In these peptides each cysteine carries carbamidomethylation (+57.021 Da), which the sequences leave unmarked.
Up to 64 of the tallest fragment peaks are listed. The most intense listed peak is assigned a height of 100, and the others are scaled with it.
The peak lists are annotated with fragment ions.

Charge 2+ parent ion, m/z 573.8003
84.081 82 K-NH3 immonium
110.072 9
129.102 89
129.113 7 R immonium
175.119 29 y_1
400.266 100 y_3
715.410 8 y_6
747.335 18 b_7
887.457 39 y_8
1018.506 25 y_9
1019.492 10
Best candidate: KMGDVTDPKR (99%)
Mods: none
Molecular formula: C47H83N15O16S
Calculated mass: 1145.5863 Da
Mass error: -0.2 ppm
Backbone bonds with an ion: 5 of 9
Protein: Macroglobulin domain-containing protein (DPMN_128610, A0A9D4JVX0)
Residues: 127-136

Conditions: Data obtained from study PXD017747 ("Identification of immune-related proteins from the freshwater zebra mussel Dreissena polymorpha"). Organism of origin: Dreissena polymorpha. Digestion enzyme: trypsin. Mass spectrometer: Q Exactive HF.